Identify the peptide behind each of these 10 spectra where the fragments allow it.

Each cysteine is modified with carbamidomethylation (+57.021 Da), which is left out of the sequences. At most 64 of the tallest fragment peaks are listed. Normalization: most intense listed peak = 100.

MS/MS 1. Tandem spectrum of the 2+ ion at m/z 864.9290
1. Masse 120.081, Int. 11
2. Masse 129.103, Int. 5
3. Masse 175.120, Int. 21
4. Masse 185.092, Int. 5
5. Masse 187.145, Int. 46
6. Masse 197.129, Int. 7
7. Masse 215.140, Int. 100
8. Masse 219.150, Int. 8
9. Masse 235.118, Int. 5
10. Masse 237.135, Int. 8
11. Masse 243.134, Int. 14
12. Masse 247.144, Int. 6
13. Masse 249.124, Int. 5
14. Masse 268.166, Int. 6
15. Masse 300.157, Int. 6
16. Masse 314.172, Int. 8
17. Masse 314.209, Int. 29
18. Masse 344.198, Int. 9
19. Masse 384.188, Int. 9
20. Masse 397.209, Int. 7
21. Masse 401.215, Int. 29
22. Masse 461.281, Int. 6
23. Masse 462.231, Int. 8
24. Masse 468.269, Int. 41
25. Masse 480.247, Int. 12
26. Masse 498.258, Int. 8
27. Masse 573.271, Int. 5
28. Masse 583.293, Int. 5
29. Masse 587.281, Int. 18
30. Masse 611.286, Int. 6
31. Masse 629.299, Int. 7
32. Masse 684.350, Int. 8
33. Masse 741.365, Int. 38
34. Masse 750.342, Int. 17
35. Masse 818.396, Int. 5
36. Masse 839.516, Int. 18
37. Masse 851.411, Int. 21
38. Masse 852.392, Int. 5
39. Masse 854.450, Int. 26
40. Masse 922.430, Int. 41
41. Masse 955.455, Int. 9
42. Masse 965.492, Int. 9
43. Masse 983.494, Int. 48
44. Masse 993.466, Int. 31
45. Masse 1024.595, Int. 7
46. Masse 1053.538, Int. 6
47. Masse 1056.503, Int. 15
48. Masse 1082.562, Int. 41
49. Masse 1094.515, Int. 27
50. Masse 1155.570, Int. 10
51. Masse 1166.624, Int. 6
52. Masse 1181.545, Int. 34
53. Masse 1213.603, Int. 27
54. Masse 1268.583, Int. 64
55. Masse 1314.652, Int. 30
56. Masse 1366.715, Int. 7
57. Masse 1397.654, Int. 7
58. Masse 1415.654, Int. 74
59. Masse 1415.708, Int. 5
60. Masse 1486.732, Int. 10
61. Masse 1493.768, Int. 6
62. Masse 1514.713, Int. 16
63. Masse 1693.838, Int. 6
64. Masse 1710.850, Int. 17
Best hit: ELATTMVELGTDHGVR (99%)
Peak labels: 175.120 is y1; 215.140 is a2; 243.134 is b2; 300.157 is int ELG; 314.172 is b3; 397.209 is b4-H2O; 468.269 is y4; 498.258 is b5-H2O; 583.293 is y5; 629.299 is b6-H2O; 684.350 is y6; 741.365 is y7; 854.450 is y8; 965.492 is y9-H2O; 983.494 is y9; 1082.562 is y10; 1213.603 is y11; 1314.652 is y12; 1415.708 is y13; 1486.732 is y14

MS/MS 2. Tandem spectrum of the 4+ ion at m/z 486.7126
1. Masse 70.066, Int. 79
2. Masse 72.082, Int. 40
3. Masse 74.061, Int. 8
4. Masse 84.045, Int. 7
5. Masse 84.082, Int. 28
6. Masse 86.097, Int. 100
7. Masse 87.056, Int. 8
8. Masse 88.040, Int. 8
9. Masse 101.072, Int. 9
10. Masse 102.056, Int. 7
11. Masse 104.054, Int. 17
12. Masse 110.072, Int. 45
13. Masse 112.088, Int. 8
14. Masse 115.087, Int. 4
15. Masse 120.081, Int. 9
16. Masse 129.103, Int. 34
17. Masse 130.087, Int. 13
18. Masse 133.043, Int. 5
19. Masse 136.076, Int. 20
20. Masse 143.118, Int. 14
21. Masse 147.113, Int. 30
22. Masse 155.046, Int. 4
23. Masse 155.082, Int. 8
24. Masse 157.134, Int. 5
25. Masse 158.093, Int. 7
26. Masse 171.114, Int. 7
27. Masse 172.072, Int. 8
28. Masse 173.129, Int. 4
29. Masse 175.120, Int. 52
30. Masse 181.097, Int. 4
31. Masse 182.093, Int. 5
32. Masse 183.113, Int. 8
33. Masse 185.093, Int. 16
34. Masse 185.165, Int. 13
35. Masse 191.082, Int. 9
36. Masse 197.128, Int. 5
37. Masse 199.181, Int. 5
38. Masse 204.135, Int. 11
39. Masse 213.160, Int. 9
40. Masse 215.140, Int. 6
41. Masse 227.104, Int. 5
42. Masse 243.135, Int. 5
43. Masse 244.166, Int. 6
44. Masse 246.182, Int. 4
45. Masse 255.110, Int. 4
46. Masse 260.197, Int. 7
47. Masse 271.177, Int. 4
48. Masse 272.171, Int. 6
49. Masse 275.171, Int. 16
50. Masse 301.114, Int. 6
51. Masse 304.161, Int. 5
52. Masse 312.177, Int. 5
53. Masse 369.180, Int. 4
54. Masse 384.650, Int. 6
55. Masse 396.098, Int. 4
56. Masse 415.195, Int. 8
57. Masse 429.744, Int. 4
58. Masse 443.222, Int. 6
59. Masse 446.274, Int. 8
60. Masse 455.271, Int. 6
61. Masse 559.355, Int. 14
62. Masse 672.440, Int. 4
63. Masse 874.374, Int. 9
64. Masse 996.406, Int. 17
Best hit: HDDREDIDYDNLMHR (90%)
Peak labels: 84.045 is imm E-H2O; 86.097 is imm L/I; 87.056 is imm N; 88.040 is imm D; 102.056 is imm E; 104.054 is imm M; 110.072 is imm H; 112.088 is imm R-NH3; 136.076 is imm Y; 158.093 is y1-NH3; 175.120 is y1; 312.177 is y2; 384.650 is b6²⁺; 443.222 is y3; 996.406 is b8

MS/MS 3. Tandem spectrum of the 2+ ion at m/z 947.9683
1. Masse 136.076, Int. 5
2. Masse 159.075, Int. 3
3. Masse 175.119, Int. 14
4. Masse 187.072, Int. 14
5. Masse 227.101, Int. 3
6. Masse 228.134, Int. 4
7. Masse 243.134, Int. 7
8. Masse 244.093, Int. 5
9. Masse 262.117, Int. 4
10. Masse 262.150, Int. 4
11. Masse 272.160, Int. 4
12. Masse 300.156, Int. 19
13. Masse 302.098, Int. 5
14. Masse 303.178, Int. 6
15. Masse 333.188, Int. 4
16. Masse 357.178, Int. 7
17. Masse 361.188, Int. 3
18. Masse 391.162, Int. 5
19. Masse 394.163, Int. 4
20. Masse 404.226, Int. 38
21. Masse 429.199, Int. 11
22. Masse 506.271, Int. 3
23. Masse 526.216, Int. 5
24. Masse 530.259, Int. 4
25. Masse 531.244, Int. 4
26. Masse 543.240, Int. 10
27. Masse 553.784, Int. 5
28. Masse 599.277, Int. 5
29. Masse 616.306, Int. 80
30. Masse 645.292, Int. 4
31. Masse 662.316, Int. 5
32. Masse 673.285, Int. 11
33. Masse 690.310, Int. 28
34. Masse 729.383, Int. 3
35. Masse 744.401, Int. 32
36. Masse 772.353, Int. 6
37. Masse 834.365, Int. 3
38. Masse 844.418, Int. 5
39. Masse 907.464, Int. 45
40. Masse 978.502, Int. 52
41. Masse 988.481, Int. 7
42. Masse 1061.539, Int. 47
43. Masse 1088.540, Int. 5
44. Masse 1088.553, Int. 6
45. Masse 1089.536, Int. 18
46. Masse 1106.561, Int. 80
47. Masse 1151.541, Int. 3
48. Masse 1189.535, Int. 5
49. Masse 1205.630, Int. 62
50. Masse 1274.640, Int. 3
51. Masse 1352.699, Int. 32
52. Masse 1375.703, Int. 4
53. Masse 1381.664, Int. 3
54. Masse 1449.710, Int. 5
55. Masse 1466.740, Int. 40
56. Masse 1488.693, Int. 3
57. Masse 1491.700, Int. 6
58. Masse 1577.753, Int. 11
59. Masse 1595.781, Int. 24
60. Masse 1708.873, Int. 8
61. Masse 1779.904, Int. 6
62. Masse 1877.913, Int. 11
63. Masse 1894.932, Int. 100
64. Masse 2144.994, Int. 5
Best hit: DALENFVQAYKPDAASR (99%)
Peak labels: 136.076 is imm Y; 159.075 is a2; 175.119 is y1; 187.072 is b2; 228.134 is int VQ; 243.134 is int LE; 244.093 is int EN; 262.117 is int NF; 262.150 is y2; 272.160 is a3; 300.156 is b3; 333.188 is y3; 357.178 is int LEN; 361.188 is int NFV; 391.162 is int ENF; 404.226 is y4; 429.199 is b4; 526.216 is b5-NH3; 543.240 is b5; 553.784 is y10²⁺; 599.277 is y6-NH3; 616.306 is y6; 662.316 is a6; 673.285 is b6-NH3; 690.310 is b6; 744.401 is y7; 772.353 is b7-NH3; 907.464 is y8; 978.502 is y9; 988.481 is b9; 1088.553 is y10-H2O; 1089.536 is y10-NH3; 1106.561 is y10; 1151.541 is b10; 1205.630 is y11; 1352.699 is y12; 1449.710 is y13-NH3; 1466.740 is y13; 1491.700 is b13; 1595.781 is y14; 1708.873 is y15; 1779.904 is y16; 1894.932 is prec

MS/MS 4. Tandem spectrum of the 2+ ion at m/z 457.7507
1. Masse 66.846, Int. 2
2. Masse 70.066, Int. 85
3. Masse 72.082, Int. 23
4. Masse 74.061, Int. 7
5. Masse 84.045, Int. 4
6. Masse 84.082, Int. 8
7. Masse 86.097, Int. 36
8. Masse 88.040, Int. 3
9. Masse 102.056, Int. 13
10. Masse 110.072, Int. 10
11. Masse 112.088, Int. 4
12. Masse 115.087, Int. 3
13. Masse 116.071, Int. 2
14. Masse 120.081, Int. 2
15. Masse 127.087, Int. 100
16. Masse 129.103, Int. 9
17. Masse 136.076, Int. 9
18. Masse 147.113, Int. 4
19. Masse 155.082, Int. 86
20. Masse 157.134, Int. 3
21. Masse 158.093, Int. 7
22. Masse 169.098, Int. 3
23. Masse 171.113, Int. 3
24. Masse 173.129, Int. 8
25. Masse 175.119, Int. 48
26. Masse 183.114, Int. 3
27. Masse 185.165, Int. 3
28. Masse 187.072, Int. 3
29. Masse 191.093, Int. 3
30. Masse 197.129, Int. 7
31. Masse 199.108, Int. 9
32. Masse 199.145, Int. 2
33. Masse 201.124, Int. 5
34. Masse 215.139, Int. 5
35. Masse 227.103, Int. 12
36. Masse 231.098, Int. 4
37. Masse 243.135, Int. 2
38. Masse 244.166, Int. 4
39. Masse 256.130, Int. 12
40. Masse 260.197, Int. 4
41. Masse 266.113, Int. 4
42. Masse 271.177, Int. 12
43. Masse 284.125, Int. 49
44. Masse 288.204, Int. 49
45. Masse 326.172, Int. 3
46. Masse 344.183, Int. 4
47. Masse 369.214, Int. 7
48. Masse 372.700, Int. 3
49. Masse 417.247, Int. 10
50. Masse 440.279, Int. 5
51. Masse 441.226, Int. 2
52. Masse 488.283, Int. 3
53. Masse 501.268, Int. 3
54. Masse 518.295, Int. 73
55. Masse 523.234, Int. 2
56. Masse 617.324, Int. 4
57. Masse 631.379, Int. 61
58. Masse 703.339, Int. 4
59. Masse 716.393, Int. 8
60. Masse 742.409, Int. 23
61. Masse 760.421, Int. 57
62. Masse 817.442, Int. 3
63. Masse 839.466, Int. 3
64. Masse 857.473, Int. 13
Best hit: GPEITEIR (99%)
Peak labels: 70.066 is imm P; 74.061 is imm T; 84.045 is imm E-H2O; 86.097 is imm L/I; 102.056 is imm E; 112.088 is imm R-NH3; 127.087 is a2; 155.082 is b2; 158.093 is y1-NH3; 175.119 is y1; 197.129 is int IT-H2O; 199.108 is int PE-CO; 215.139 is int IT; 227.103 is int PE; 231.098 is int TE; 243.135 is int EI; 256.130 is a3; 266.113 is b3-H2O; 271.177 is y2-NH3; 284.125 is b3; 288.204 is y2; 326.172 is int EIT-H2O; 344.183 is int EIT; 417.247 is y3; 501.268 is y4-NH3; 518.295 is y4; 631.379 is y5; 742.409 is y6-H2O; 760.421 is y6; 839.466 is y7-H2O; 857.473 is y7

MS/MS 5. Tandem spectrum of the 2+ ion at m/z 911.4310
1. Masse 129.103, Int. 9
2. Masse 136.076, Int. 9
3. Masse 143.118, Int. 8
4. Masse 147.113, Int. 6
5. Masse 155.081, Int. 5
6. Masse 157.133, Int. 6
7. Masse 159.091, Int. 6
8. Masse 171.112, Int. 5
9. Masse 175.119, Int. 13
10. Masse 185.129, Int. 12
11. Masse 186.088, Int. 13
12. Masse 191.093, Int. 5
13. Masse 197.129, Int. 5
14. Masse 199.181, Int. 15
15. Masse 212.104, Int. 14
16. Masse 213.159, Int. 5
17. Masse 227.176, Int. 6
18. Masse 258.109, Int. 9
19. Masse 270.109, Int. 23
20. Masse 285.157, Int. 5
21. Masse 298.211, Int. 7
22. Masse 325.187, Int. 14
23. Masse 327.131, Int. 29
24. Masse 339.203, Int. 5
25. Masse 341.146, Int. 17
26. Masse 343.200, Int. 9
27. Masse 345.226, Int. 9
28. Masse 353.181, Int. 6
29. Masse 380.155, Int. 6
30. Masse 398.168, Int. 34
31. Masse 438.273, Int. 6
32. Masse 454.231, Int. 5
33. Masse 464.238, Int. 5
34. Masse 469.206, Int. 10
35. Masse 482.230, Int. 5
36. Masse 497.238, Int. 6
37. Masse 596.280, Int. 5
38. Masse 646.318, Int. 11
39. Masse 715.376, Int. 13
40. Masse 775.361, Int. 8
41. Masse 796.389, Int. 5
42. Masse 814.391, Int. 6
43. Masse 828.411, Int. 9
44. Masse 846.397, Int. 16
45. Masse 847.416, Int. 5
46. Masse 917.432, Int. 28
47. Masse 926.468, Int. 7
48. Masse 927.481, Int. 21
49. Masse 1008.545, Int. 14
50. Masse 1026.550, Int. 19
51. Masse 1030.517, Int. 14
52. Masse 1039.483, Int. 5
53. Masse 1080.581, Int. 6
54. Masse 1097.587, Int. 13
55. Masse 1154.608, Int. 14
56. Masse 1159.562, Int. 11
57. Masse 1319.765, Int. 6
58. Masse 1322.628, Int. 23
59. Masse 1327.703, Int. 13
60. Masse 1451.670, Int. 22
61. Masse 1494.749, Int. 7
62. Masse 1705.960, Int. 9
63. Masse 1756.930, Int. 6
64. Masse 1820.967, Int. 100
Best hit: EAGIEYELAAEGEDLGR (99%)
Peak labels: 136.076 is imm Y; 175.119 is y1; 258.109 is b3; 345.226 is y3; 353.181 is b4-H2O; 482.230 is b5-H2O; 646.318 is y6; 775.361 is y7; 846.397 is y8; 917.432 is y9; 1030.517 is y10; 1159.562 is y11; 1322.628 is y12; 1451.670 is y13

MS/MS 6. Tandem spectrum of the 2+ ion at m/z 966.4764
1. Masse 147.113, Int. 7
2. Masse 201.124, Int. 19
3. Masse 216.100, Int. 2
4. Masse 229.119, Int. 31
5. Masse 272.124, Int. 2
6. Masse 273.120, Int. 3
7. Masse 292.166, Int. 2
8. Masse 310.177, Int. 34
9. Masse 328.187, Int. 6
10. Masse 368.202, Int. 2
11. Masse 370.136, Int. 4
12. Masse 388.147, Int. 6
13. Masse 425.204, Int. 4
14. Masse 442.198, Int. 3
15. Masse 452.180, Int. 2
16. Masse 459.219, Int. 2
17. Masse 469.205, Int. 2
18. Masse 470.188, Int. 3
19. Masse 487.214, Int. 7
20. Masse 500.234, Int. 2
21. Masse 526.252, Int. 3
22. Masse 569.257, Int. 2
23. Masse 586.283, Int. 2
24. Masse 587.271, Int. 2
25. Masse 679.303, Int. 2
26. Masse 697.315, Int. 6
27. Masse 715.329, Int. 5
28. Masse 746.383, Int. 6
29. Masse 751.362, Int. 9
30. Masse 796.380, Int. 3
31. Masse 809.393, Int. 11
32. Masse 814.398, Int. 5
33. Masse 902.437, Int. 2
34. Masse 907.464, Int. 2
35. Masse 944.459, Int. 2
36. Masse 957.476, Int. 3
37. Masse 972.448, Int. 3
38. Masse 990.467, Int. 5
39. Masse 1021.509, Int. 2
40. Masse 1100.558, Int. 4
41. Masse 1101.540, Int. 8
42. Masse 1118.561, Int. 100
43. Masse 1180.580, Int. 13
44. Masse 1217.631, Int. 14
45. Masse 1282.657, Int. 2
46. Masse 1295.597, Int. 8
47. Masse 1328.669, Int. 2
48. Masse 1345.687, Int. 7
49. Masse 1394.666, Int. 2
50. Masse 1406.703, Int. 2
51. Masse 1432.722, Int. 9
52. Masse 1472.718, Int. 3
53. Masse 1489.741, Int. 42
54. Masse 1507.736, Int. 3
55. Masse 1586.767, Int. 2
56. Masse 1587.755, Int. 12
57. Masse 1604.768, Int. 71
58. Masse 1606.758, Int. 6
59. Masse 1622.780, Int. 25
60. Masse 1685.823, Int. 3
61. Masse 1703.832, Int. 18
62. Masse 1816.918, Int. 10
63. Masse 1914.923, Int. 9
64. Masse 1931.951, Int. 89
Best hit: DLVDGSQVPNRPQTDYK (99%)
Peak labels: 147.113 is y1; 201.124 is a2; 216.100 is int SQ; 229.119 is b2; 272.124 is int VDG; 273.120 is int GSQ; 292.166 is y2-H2O; 310.177 is y2; 328.187 is b3; 368.202 is int PNR; 388.147 is int DGSQ; 425.204 is y3; 500.234 is b5; 526.252 is y4; 569.257 is b6-H2O; 587.271 is b6; 697.315 is b7-H2O; 715.329 is b7; 751.362 is y6; 796.380 is b8-H2O; 814.398 is b8; 907.464 is y7; 957.476 is prec-H2O²⁺; 1021.509 is y8; 1100.558 is y9-H2O; 1101.540 is y9-NH3; 1118.561 is y9; 1217.631 is y10; 1328.669 is y11-NH3; 1345.687 is y11; 1406.703 is b13; 1432.722 is y12; 1472.718 is y13-NH3; 1489.741 is y13; 1586.767 is y14-H2O; 1587.755 is y14-NH3; 1604.768 is y14; 1622.780 is b15; 1685.823 is y15-H2O; 1703.832 is y15; 1816.918 is y16; 1931.951 is prec

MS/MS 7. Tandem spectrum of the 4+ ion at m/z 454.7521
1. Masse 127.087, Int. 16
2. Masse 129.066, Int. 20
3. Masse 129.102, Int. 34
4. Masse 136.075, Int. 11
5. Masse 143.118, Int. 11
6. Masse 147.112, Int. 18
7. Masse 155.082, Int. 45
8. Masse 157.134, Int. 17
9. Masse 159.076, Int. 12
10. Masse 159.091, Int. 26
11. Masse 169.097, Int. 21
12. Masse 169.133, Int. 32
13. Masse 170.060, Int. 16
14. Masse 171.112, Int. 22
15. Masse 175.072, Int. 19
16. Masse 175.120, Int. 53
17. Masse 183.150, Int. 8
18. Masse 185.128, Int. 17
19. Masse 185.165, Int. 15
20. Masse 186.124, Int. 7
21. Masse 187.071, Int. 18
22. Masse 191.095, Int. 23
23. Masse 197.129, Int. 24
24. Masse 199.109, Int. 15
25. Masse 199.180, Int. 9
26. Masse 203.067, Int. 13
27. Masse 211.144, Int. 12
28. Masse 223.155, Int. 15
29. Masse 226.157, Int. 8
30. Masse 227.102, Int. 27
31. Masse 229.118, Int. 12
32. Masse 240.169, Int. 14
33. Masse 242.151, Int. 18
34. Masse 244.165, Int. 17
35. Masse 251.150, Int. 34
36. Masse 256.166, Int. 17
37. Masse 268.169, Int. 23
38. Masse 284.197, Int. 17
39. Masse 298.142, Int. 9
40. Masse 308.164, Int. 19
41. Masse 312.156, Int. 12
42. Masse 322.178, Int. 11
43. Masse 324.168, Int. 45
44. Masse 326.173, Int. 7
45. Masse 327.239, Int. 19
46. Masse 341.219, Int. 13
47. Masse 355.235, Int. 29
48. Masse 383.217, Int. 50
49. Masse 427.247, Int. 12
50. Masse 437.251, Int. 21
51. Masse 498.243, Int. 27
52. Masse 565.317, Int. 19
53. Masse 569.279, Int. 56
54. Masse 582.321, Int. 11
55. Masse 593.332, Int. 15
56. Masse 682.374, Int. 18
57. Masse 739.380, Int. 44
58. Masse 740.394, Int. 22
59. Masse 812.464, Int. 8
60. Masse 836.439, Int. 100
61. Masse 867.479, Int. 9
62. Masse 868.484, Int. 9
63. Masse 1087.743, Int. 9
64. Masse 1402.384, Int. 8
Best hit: WVKPVDAALPGLADAHR (99%)
Peak labels: 159.091 is imm W; 175.120 is y1; 242.151 is int GLA; 256.166 is int AAL; 268.169 is int LPG; 312.156 is int PVD; 383.217 is y3; 498.243 is y4; 569.279 is y5; 682.374 is y6; 739.380 is y7; 836.439 is y8; 867.479 is b8; 868.484 is b8 M+1

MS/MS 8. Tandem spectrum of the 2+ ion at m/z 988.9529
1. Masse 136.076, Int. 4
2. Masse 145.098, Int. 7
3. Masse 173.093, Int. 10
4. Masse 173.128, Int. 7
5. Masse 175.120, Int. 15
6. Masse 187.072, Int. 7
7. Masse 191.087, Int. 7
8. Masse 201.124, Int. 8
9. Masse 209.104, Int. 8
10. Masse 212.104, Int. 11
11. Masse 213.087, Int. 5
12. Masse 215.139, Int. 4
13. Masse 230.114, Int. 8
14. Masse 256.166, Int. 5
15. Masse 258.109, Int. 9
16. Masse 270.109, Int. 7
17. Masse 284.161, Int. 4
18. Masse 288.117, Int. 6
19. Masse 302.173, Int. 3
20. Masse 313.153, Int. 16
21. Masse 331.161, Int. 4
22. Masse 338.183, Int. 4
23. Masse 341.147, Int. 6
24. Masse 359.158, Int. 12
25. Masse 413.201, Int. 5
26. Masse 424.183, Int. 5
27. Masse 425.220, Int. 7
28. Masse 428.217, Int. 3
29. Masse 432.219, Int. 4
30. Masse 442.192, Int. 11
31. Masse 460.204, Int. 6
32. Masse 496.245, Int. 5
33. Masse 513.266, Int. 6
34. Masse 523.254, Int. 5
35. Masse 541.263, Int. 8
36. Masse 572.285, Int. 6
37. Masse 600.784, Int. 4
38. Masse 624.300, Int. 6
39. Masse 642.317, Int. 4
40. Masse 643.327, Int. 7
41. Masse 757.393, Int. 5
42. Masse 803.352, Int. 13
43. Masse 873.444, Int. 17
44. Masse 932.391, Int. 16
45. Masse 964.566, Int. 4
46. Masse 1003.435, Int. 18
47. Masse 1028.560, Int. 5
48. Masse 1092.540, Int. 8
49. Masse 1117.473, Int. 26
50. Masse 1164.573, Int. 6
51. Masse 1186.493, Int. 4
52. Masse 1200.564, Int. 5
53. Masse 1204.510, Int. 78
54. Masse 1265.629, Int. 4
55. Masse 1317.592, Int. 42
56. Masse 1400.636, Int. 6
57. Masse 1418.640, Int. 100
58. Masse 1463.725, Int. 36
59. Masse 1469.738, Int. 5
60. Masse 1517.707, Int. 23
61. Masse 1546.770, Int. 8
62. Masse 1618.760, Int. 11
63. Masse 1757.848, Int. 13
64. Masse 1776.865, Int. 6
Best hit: TAGETVTLSNAECAFSYR (99%)
Peak labels: 136.076 is imm Y; 145.098 is a2; 173.093 is b2; 173.128 is int TV-CO; 175.120 is y1; 187.072 is int GE; 201.124 is int TV; 212.104 is b3-H2O; 215.139 is int TL; 230.114 is b3; 258.109 is int AGE; 270.109 is int GET-H2O; 284.161 is int TVT-H2O; 288.117 is int GET; 302.173 is int TVT; 331.161 is a4; 338.183 is y2; 341.147 is b4-H2O; 359.158 is b4; 425.220 is y3; 442.192 is b5-H2O; 460.204 is b5; 541.263 is b6-H2O; 572.285 is y4; 642.317 is b7-H2O; 643.327 is y5; 803.352 is y6; 932.391 is y7; 1003.435 is y8; 1117.473 is y9; 1186.493 is y10-H2O; 1204.510 is y10; 1317.592 is y11; 1400.636 is y12-H2O; 1418.640 is y12; 1517.707 is y13; 1618.760 is y14

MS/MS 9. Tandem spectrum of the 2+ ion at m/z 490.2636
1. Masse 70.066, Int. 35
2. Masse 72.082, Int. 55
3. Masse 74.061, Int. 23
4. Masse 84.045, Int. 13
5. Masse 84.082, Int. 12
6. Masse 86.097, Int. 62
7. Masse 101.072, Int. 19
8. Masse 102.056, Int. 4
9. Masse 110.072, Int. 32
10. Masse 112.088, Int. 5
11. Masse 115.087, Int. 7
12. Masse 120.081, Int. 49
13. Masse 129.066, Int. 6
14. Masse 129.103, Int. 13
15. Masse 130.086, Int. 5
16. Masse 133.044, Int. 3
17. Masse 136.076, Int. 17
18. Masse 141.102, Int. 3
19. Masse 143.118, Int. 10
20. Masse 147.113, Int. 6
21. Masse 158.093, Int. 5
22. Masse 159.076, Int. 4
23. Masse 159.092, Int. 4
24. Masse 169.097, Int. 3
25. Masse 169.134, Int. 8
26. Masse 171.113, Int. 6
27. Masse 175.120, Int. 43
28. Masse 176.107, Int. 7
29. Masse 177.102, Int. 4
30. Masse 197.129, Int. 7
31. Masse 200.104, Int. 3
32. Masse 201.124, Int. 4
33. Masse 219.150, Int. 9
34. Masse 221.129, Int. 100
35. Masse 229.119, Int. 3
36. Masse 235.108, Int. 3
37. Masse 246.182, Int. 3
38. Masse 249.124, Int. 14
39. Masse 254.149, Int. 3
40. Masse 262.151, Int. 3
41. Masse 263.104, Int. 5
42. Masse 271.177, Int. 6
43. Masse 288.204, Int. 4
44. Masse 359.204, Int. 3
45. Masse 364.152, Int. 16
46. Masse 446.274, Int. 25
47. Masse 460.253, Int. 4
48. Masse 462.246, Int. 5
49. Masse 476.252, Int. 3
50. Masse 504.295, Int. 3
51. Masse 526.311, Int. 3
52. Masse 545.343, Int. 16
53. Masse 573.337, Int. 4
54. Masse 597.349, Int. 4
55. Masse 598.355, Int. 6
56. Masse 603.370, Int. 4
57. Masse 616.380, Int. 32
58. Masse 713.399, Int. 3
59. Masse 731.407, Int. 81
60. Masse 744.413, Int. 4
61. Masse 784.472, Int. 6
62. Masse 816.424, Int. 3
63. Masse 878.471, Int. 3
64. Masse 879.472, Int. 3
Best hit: TFDAVGTIR (99%)
Peak labels: 72.082 is imm V; 74.061 is a1; 86.097 is imm L/I; 112.088 is imm R-NH3; 120.081 is imm F; 143.118 is int AV-CO; 158.093 is y1-NH3; 159.076 is int GT; 171.113 is int AV; 175.120 is y1; 221.129 is a2; 235.108 is int FD-CO; 249.124 is b2; 263.104 is int FD; 271.177 is y2-NH3; 288.204 is y2; 364.152 is b3; 446.274 is y4; 545.343 is y5; 616.380 is y6; 713.399 is y7-H2O; 731.407 is y7; 878.471 is y8; 879.472 is y8 M+1

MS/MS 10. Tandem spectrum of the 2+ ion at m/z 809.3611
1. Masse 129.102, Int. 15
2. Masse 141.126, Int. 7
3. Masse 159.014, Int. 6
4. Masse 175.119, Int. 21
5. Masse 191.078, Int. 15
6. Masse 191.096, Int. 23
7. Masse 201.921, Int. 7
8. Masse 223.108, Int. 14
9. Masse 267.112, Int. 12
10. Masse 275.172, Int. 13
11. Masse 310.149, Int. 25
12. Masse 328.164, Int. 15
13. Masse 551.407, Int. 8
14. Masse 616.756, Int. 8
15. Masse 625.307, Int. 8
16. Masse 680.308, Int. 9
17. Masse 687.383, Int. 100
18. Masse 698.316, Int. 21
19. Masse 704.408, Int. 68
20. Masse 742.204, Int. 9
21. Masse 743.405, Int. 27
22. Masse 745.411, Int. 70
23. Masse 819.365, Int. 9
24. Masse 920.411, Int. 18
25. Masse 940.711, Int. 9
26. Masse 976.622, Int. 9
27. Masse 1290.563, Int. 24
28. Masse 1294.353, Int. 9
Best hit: SYATSHTATPGSEHTA (60%)
Peak labels: 223.108 is a2; 310.149 is y3-H2O; 328.164 is y3; 680.308 is y7-H2O; 698.316 is y7; 819.365 is b8; 920.411 is b9; 1290.563 is b13

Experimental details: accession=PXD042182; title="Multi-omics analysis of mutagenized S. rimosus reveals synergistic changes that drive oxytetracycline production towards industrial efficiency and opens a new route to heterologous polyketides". The sample comes from Streptomyces rimosus subsp. rimosus. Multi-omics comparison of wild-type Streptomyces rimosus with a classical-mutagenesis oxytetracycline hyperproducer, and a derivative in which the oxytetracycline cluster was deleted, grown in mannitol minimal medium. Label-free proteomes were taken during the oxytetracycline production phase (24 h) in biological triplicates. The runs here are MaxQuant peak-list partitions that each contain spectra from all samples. Peptides were generated by digestion with trypsin. The spectra were recorded on Q Exactive HF. The software merged each recognised isotope cluster into one peak at charge 1.